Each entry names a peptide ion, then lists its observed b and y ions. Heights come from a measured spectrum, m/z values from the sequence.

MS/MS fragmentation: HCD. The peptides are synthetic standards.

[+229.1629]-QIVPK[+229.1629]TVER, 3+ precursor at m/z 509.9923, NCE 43
```text
175.12,100 "y1"
304.16,5 "y2"
358.23,71 "b1"
403.23,4 "y3"
471.31,52 "b2"
479.80,23 "y6^2"
504.28,3 "y4"
512.85,16 "b5^2"
529.33,10 "y7^2"
563.37,14 "b6^2"
570.38,25 "b3"
585.87,9 "y8^2"
612.91,5 "b7^2"
677.43,10 "b8^2"
861.54,1 "y5"
958.59,17 "y6"
1057.66,4 "y7"
1170.74,4 "y8"
```

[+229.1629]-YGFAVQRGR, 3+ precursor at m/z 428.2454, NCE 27
```text
175.12,37 "y1"
194.62,5 "y3^2"
232.14,32 "y2"
258.65,10 "y4^2"
308.19,12 "y5^2"
343.71,9 "y6^2"
388.24,5 "y3"
393.23,13 "b1"
417.24,12 "y7^2"
445.75,51 "y8^2"
450.26,56 "b2"
516.30,15 "y4"
526.30,20 "b7^2"
554.81,28 "b8^2"
597.32,76 "b3"
615.37,5 "y5"
668.36,100 "b4"
686.41,2 "y6"
767.43,15 "b5"
890.50,2 "y8"
895.49,2 "b6"
```

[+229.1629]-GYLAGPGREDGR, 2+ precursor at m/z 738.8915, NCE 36
```text
175.12,18 "y1"
232.14,100 "y2"
287.19,11 "b1"
347.17,14 "y3"
450.26,23 "b2"
476.21,5 "y4"
501.29,5 "b8^2"
563.34,20 "b3"
623.32,34 "b10^2"
634.38,20 "b4"
651.84,32 "b11^2"
691.40,18 "b5"
845.47,2 "b7"
914.44,5 "y9"
1001.57,2 "b8"
1130.62,7 "b9"
1245.64,59 "b10"
1302.66,16 "b11"
```

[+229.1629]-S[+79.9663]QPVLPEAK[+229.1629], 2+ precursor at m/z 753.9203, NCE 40
```text
337.21,2 "y4^2"
376.28,24 "y1"
397.17,14 "b1"
447.31,34 "y2"
525.23,2 "b2"
576.36,6 "y3"
673.41,100 "y4"
721.35,5 "b4"
786.49,22 "y5"
834.43,3 "b5"
885.56,3 "y6"
982.61,19 "y7"
```

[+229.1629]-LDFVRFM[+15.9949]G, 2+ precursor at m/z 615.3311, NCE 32
```text
223.07,16 "y2"
343.25,24 "b1"
370.14,12 "y3"
430.76,62 "b5^2"
458.28,100 "b2"
504.30,13 "b6^2"
526.24,3 "y4"
577.82,19 "b7^2"
605.35,58 "b3"
625.31,5 "y5"
704.42,41 "b4"
772.38,53 "y6"
860.52,3 "b5"
887.41,24 "y7"
```

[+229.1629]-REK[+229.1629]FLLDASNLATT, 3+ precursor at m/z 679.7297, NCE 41
```text
120.07,16 "y1"
221.11,17 "y2"
386.27,4 "b1"
436.79,2 "b3^2"
510.32,5 "b4^2"
515.31,2 "b2"
566.87,10 "b5^2"
623.41,11 "b6^2"
680.92,93 "b7^2"
716.44,20 "b8^2"
759.96,28 "b9^2"
816.98,100 "b10^2"
873.52,5 "b11^2"
909.04,1 "b12^2"
1360.84,2 "b7"
```

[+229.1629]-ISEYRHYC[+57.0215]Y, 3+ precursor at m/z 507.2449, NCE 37
```text
182.08,13 "y1"
342.11,14 "y2"
343.25,13 "b1"
430.29,12 "b2"
439.75,100 "b5^2"
508.28,62 "b6^2"
559.33,37 "b3"
589.81,21 "b7^2"
669.83,2 "b8^2"
722.39,16 "b4"
798.34,4 "y5"
878.49,24 "b5"
961.40,2 "y6"
1177.47,3 "y8"
```

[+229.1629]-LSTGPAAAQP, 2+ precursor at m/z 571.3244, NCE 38
```text
116.07,45 "y1"
343.25,11 "b1"
430.29,11 "b2"
531.33,12 "b3"
588.36,100 "b4"
756.45,70 "b6"
827.48,51 "b7"
898.52,26 "b8"
1026.58,9 "b9"
```

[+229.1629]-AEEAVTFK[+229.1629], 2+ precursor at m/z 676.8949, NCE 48
```text
301.21,72 "b1"
376.28,42 "y1"
430.25,71 "b2"
523.34,17 "y2"
559.29,100 "b3"
624.39,16 "y3"
630.33,61 "b4"
723.46,3 "y4"
729.40,17 "b5"
794.50,2 "y5"
830.45,4 "b6"
923.54,1 "y6"
```

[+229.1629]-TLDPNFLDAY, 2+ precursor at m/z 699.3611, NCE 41
```text
182.08,14 "y1"
253.12,3 "y2"
331.22,8 "b1"
444.30,10 "b2"
559.33,100 "b3"
656.38,11 "b4"
770.42,68 "b5"
917.49,11 "b6"
1145.60,1 "b8"
```

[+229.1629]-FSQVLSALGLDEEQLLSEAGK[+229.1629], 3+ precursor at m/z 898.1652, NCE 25
```text
376.28,22 "y1"
433.30,93 "y2"
504.33,80 "y3"
633.38,45 "y4"
691.40,15 "b4"
720.41,100 "y5"
804.48,31 "b5"
833.49,58 "y6"
891.51,20 "b6"
946.58,18 "y7"
962.55,29 "b7"
1074.64,13 "y8"
1075.63,64 "b8"
1132.66,15 "b9"
1203.68,5 "y9"
1245.74,36 "b10"
1360.77,13 "b11"
1489.81,9 "b12"
```

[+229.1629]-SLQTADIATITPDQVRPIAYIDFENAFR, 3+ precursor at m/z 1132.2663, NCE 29
```text
783.38,100 "y6"
845.46,67 "b6"
919.98,67 "y15^2"
1275.67,33 "y22^2"
1306.71,67 "b22^2"
```